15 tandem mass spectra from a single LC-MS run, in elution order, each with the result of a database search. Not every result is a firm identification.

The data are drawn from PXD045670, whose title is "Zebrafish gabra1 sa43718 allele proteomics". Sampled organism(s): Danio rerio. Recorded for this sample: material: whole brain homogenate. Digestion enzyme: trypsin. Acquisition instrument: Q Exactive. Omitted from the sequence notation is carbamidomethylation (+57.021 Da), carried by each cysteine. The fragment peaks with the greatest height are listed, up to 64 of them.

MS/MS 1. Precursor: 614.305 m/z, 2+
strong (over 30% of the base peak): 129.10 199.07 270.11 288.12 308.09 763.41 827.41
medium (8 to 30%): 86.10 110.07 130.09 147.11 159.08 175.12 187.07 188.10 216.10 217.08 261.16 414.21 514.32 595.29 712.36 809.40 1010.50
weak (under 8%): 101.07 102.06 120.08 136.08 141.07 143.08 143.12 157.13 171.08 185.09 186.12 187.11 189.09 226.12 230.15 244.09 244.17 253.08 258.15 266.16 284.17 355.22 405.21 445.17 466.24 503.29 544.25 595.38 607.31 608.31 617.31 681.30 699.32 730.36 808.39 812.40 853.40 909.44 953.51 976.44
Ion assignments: b(3)-H2O 270.11; y(1)-H2O 129.10; y(7) 827.41; b(2)-H2O 199.07; y(7)-CH4SO 763.41; b(3) 288.12; imm L/I 86.10; y(1) 147.11; y(7)++ 414.21; imm H 110.07; y(1)-NH3 130.09; b(2) 217.08; y(7)-H2O 809.40; y(2) 284.17; imm E 102.06; a(2) 189.09; int(PAEM[Oxidation]VH) 681.30; int(PAEM[Oxidation]) 445.17; y(2)-H2O 266.16; y(7)-H2O++ 405.21
Top hit: DTALPAEM[Oxidation]VHK (very high, 99%)
Backbone bonds with an ion: 5 of 10
Measured neutral mass: 1226.595 Da
Order taken from the database: D1-T2, P5-V9

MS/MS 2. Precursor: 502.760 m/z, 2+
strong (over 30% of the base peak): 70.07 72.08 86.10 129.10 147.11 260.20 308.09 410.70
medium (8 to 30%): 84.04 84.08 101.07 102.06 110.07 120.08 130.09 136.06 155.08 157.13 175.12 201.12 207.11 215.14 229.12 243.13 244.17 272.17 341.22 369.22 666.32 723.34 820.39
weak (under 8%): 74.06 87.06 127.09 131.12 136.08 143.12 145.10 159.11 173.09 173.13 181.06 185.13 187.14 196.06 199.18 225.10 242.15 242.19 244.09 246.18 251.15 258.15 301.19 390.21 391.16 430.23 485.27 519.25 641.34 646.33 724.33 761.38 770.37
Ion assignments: imm L/I 86.10; imm P 70.07; y(7)++ 410.70; y(6) 723.34; y(1) 175.12; imm E-H2O 84.04; imm E 102.06; imm F 120.08; y(5) 666.32; a(2) 157.13; imm Q 101.07; y(7) 820.39; y(4) 519.25; y(3) 390.21; b(2) 185.13
Top hit: LAPGFESQR (very high, 99%)
Backbone bonds with an ion: 6 of 8
Measured neutral mass: 1003.505 Da
Order taken from the database: L1-A2, S7-Q8

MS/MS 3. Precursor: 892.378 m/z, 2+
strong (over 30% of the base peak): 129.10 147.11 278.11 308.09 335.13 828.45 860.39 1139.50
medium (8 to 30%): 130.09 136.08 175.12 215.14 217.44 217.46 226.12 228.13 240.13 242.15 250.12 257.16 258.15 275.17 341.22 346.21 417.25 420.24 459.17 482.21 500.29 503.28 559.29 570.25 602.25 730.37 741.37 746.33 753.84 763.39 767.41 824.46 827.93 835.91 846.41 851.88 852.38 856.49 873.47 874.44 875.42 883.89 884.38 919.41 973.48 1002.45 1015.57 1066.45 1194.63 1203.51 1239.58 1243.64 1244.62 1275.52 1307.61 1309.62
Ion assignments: prec-CH4SO++ 860.39; y(1)-H2O 129.10; b(2) 278.11; b(3) 335.13; y(10)-CH4SO 1139.50; y(1) 147.11; a(2) 250.12; y(2)-NH3 258.15; y(1)-NH3 130.09; y(3) 346.21; y(2) 275.17; imm Y 136.08; y(10)++ 602.25; b(4) 482.21; y(10) 1203.51; y(4) 417.25; y(10)-CH4SO++ 570.25; y(9) 1066.45; y(8) 919.41; y(2)-H2O 257.16; y(13)++ 753.84
Top hit: NYGFVHM[Oxidation]DEEEAAQK (high, 90%)
Backbone bonds with an ion: 10 of 14
Measured neutral mass: 1782.741 Da
Order taken from the database: N1-Y2, D8-E11

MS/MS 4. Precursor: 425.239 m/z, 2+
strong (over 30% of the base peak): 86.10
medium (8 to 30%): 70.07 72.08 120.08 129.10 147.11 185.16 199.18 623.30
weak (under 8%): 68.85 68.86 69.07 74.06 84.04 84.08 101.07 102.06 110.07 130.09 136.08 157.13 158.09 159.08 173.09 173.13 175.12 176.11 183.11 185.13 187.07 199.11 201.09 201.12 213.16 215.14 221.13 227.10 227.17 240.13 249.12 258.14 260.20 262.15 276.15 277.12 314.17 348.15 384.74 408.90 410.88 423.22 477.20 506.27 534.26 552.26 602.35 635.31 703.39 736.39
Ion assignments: imm L/I 86.10; a(2) 199.18; imm F 120.08; y(5) 623.30; y(1) 147.11; y(1)-H2O 129.10; y(3) 423.22; imm K-NH3 84.08; y(2) 276.15; y(2)-H2O 258.14; y(6) 736.39; b(2) 227.17; int(AE) 201.09; int(EF) 277.12; int(AEF) 348.15; y(1)-NH3 130.09; imm E-H2O 84.04; int(LAE) 314.17; int(EF-CO) 249.12; int(LA-CO) 157.13; int(LA) 185.13; y(4) 552.26; imm E 102.06; int(AEFE) 477.20; y(4)-H2O 534.26; int(AE-CO) 173.09
Top hit: ILAEFEK (very high, 99%)
Backbone bonds with an ion: 6 of 6
Measured neutral mass: 848.463 Da
Order taken from the database: none

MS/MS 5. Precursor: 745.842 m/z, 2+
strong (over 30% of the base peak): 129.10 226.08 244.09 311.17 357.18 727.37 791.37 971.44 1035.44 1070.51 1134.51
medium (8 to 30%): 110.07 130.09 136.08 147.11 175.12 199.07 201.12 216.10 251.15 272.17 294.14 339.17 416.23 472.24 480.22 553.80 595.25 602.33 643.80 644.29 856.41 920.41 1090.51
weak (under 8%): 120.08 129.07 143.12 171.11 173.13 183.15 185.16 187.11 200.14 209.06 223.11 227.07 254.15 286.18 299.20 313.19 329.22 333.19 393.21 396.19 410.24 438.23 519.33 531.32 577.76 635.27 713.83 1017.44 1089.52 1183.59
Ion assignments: b(2) 244.09; y(7) 791.37; y(9) 1035.44; y(7)-CH4SO 727.37; y(9)-CH4SO 971.44; b(2)-H2O 226.08; b(3) 357.18; y(10) 1134.51; y(10)-CH4SO 1070.51; y(8)-CH4SO 856.41; y(8) 920.41; b(3)-H2O 339.17; y(1) 175.12; y(4) 480.22; y(5) 595.25; y(4)-CH4SO 416.23; a(2) 216.10; b(4)-H2O 438.23; y(3) 333.19; y(7)++ 396.19; y(11)-CH4SO 1183.59; y(9)-H2O 1017.44; b(2)-NH3 227.07
Top hit: ENIVDEPVDM[Oxidation]SAR (very high, 99%)
Backbone bonds with an ion: 9 of 12
Measured neutral mass: 1489.669 Da
Order taken from the database: E1-N2, P7-V8, S11-A12

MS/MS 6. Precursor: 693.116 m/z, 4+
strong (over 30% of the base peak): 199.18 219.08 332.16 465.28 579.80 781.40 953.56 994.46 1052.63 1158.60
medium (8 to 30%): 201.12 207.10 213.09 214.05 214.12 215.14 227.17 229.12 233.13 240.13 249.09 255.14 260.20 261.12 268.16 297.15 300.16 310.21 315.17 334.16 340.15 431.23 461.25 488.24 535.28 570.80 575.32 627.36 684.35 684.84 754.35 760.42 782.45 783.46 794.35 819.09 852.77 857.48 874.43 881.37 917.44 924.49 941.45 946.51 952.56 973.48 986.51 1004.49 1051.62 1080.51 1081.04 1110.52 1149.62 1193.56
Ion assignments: y(21)+++ 781.40; b(2) 214.12; y(10)++ 575.32; y(2) 260.20; y(23)+++ 852.77; y(10) 1149.62; b(3) 315.17; b(3)-H2O 297.15; y(22)+++ 819.09
Top hit: VNTLGGEADRLQQTHPQNATQIHLK (low, 60%)
Measured neutral mass: 2768.435 Da

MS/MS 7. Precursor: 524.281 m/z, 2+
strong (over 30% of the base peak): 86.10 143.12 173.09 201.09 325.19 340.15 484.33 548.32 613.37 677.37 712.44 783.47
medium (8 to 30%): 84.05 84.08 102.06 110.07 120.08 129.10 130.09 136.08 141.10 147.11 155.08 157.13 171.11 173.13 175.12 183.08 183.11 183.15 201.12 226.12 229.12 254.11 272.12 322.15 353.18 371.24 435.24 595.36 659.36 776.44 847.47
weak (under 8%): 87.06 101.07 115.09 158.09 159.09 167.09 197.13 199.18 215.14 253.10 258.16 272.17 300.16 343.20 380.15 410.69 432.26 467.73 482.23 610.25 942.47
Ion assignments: y(5)-CH4SO 613.37; imm L/I 86.10; y(5) 677.37; a(2) 173.09; int(AV-CO) 143.12; y(4) 548.32; b(2) 201.09; y(4)-CH4SO 484.33; y(6)-CH4SO 712.44; y(7)-CH4SO 783.47; b(3) 272.12; y(1) 175.12; int(VE-CO) 201.12; b(2)-H2O 183.08; y(3) 435.24; a(1) 102.06; y(6) 776.44; imm E-H2O 84.05; int(VE) 229.12; y(3)-CH4SO 371.24; b(3)-H2O 254.11; y(2) 322.15; int(AV) 171.11; b(4)-H2O 353.18; y(7) 847.47; y(5)-H2O 659.36; int(AVE) 300.16; y(2)-CH4SO 258.16; y(1)-NH3 158.09; b(5)-H2O 482.23
Top hit: EAAVELLM[Oxidation]R (very high, 99%)
Backbone bonds with an ion: 7 of 8
Measured neutral mass: 1046.547 Da
Order taken from the database: E1-A2

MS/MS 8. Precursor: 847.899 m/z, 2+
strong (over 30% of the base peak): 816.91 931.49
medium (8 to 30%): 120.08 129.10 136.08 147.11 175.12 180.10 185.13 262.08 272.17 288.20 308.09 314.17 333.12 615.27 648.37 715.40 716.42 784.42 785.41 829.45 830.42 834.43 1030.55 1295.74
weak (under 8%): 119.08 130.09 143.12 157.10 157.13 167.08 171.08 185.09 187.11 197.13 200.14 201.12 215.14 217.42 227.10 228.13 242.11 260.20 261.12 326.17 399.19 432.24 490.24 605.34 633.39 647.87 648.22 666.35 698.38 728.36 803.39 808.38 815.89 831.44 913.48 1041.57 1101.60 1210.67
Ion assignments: y(9) 931.49; y(1)-H2O 129.10; y(1) 147.11; b(2) 262.08; b(3) 333.12; imm Y 136.08; y(8) 834.43; y(10) 1030.55; prec-CH4SO++ 815.89; y(2)-NH3 187.11; y(1)-NH3 130.09; y(11) 1101.60; b(6)-NH3 648.22; y(6) 666.35; y(9)-H2O 913.48; y(4) 432.24
Top hit: TCANM[Oxidation]AVPPAYADLGK (very high, 99%)
Backbone bonds with an ion: 9 of 15
Measured neutral mass: 1693.783 Da
Order taken from the database: T1-C2, N4-M5, P9-A10, Y11-A12, D13-G15

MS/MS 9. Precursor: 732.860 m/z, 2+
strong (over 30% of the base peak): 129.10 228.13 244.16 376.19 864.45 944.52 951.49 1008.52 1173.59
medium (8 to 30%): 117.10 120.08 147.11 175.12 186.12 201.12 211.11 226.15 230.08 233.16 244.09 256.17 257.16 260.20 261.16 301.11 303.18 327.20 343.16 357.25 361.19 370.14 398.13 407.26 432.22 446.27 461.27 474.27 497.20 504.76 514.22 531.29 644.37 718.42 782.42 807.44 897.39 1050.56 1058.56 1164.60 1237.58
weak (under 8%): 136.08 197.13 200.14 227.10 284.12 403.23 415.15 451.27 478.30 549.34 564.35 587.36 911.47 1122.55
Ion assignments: y(8) 951.49; y(7) 864.45; b(3) 230.08; y(9) 1050.56; y(1) 175.12; y(10) 1164.60; y(2) 303.18; y(5) 644.37; y(4) 531.29; b(5)-NH3 398.13; b(4) 301.11; y(3) 432.22; y(6) 807.44; b(6) 514.22; b(6)-NH3 497.20; imm Y 136.08; b(5) 415.15
Top hit: DGGANVSGYIVEQR (very high, 99%)
Backbone bonds with an ion: 11 of 13
Measured neutral mass: 1463.705 Da
Order taken from the database: D1-G3
Looks chimeric with: VQDNPEAM[Oxidation]IYLR (2+, m/z 732.86): b(2) 228.13; b(3) 343.16; y(4) 564.35; y(6) 782.42; y(7) 911.47; y(8) 1008.52; y(9) 1122.55; y(10) 1237.58

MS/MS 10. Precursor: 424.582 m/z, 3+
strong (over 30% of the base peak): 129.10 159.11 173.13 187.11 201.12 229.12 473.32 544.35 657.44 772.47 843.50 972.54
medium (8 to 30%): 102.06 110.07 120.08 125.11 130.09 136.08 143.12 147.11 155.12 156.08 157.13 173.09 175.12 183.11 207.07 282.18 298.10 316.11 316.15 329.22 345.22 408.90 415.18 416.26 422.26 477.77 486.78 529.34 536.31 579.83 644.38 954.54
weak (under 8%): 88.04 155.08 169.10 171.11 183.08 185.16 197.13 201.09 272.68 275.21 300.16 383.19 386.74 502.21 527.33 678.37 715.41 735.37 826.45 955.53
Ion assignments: int(SV-CO) 159.11; y(5) 544.35; b(2) 201.12; y(8) 843.50; y(4) 473.32; y(9) 972.54; y(6) 657.44; int(SV) 187.11; y(7) 772.47; a(2) 173.13; int(VE) 229.12; y(1)-H2O 129.10; y(9)++ 486.78; y(1) 147.11; imm E 102.06; y(9)-H2O++ 477.77; int(EAD) 316.11; int(GL-CO) 143.12; y(8)++ 422.26; int(EAD-H2O) 298.10; int(SVE) 316.15; y(1)-NH3 130.09; int(VEAD) 415.18; y(11)++ 579.83; b(2)-H2O 183.11; y(9)-H2O 954.54; y(6)++ 329.22; y(10)++ 536.31; int(EA-CO) 173.09; b(3)-H2O 282.18; int(VEA) 300.16; y(7)++ 386.74; int(GL) 171.11; y(5)++ 272.68; imm D 88.04; int(SV-H2O) 169.10; int(EA-H2O) 183.08; int(EA) 201.09; y(5)-NH3 527.33
Top hit: LSVEADIAGLRK (very high, 99%)
Backbone bonds with an ion: 9 of 11
Measured neutral mass: 1270.724 Da
Order taken from the database: G9-R11

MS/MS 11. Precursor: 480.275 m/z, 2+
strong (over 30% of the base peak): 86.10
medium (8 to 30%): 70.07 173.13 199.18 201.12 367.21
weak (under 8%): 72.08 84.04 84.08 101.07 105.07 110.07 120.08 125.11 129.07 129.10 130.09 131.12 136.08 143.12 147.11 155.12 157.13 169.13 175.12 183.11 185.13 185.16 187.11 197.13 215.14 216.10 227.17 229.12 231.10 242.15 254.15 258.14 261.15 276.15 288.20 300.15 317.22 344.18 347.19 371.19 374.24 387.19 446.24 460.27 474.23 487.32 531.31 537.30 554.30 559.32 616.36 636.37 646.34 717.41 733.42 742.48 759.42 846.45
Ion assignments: imm L/I 86.10; a(2) 173.13; b(2) 201.12; y(1) 147.11; y(1)-H2O 129.10; y(6) 646.34; y(8) 846.45; y(3) 347.19; y(7) 759.42; int(LDA) 300.15; y(5) 531.31; int(AL-CO) 157.13; imm K-NH3 84.08; y(1)-NH3 130.09; y(2)-H2O 258.14; y(4) 460.27; y(2) 276.15; b(2)-H2O 183.11; int(DALA) 371.19; int(SLDA) 387.19; int(LD) 229.12; int(AL) 185.13; imm E-H2O 84.04
Top hit: LSLDALAEK (very high, 99%)
Backbone bonds with an ion: 8 of 8
Measured neutral mass: 958.535 Da
Order taken from the database: none
Looks chimeric with: LLPVGYGIK (2+, m/z 480.30): b(2) 227.17; y(3) 317.22; y(5) 537.30; y(6) 636.37; y(7) 733.42

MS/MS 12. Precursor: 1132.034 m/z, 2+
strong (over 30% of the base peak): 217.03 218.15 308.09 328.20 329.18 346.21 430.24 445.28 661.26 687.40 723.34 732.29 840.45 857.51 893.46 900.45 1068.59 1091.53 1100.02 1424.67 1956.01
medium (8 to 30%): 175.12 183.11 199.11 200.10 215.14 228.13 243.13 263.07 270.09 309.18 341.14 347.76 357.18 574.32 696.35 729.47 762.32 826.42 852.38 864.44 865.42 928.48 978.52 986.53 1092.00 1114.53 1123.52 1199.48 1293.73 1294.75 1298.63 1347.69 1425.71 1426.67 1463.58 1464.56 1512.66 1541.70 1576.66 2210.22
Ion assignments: y(4) 445.28; y(3) 346.21; y(3)-NH3 329.18; y(6) 687.40; y(3)-H2O 328.20; b(13)++ 732.29; b(7) 723.34; y(8) 857.51; y(2) 218.15; b(14) 1576.66; prec-NH3++ 1123.52; b(13) 1463.58; b(14)-CH4SO 1512.66; b(4)-H2O 341.14; int(ELN) 357.18; b(8) 852.38; y(5) 574.32; y(12)-CH4SO 1347.69
Top hit: GATELNHEDYM[Oxidation]EGILEVQAK (high, 90%)
Backbone bonds with an ion: 9 of 19
Measured neutral mass: 2262.053 Da
Order taken from the database: G1-H7, D9-E12, A19-K20

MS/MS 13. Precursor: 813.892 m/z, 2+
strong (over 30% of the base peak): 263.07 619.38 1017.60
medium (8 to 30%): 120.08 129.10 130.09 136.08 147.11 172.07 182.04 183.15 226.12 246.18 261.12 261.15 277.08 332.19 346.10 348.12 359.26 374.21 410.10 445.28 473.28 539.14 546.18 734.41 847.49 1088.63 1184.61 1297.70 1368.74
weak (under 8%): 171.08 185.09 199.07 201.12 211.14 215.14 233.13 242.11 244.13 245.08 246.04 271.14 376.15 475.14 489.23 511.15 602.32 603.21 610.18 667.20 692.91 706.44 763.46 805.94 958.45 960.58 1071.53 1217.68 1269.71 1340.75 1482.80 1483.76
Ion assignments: y(5) 619.38; y(9) 1017.60; b(2) 263.07; y(1)-H2O 129.10; int(PYL) 374.21; y(1) 147.11; y(10) 1088.63; y(7) 847.49; b(3) 410.10; int(M[Oxidation]E) 277.08; y(1)-NH3 130.09; y(6) 734.41; int(PY) 261.12; imm Y 136.08; y(2) 246.18; b(4) 539.14; y(3) 359.26; int(M[Oxidation]EA) 348.12; int(PYLV) 473.28; b(3)-CH4SO 346.10; b(5)-CH4SO 546.18; y(11) 1217.68; a(4) 511.15; b(2)-CH4SO 199.07; y(8) 960.58; int(LDPY) 489.23; int(PY-CO) 233.13; b(5) 610.18; b(6) 667.20; int(DPY) 376.15; b(4)-CH4SO 475.14; b(6)-CH4SO 603.21
Top hit: DM[Oxidation]M[Oxidation]EAGILDPYLVK (very high, 99%)
Backbone bonds with an ion: 11 of 13
Measured neutral mass: 1625.769 Da
Order taken from the database: D1-M2, P10-Y11

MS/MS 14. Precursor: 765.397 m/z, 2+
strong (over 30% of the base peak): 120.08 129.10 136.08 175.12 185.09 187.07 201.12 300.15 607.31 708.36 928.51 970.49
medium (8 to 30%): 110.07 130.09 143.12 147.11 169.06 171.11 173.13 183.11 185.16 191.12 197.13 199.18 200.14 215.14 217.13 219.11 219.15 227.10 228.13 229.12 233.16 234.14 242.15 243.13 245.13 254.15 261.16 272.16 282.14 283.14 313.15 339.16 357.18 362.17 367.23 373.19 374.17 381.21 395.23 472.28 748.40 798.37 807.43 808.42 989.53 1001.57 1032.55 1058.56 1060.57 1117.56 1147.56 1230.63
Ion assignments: imm F 120.08; y(5) 607.31; b(3) 300.15; y(1)-H2O 129.10; y(8) 970.49; b(2) 187.07; imm Y 136.08; y(6) 708.36; int(VT) 201.12; y(9) 1117.56; y(1) 147.11; y(7) 807.43; y(3) 381.21; int(GI) 171.11; int(LF) 261.16; int(PE) 227.10; b(2)-H2O 169.06; y(1)-NH3 130.09; int(LF-CO) 233.16; int(GI-CO) 143.12; b(4)-H2O 395.23; int(VT-H2O) 183.11; b(3)-H2O 282.14; y(10) 1230.63; a(3) 272.16; y(2) 234.14; int(VT-CO) 173.13; int(PEF) 374.17
Top hit: EGILFYVTPEFSK (very high, 99%)
Backbone bonds with an ion: 10 of 12
Measured neutral mass: 1528.779 Da
Order taken from the database: E1-G2, P9-E10

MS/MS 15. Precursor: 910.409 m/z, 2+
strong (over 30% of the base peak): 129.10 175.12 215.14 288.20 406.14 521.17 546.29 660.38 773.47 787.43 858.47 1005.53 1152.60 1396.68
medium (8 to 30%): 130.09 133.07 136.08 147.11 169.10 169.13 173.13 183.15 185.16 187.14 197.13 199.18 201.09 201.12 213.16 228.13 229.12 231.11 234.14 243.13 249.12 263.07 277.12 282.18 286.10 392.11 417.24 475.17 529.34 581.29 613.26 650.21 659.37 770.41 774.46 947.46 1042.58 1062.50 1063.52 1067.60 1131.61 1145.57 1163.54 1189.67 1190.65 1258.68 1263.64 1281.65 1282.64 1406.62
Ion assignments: y(8) 1005.53; y(7) 858.47; y(9) 1152.60; b(3)-H2O 406.14; y(1) 175.12; b(4)-H2O 521.17; y(11) 1396.68; y(6) 787.43; y(2) 288.20; y(4) 546.29; int(IE-CO) 215.14; int(M[Oxidation]D) 263.07; y(5) 659.37; b(5)-H2O 650.21; y(10) 1281.65; int(IE) 243.13; int(M[Oxidation]DE) 392.11; a(2) 249.12; y(3) 417.24; y(6)-NH3 770.41; b(2) 277.12; y(10)-H2O 1263.64
Top hit: EFM[Oxidation]DEFFAQIEEIR (high, 90%)
Backbone bonds with an ion: 12 of 13
Measured neutral mass: 1818.803 Da
Order taken from the database: E1-F2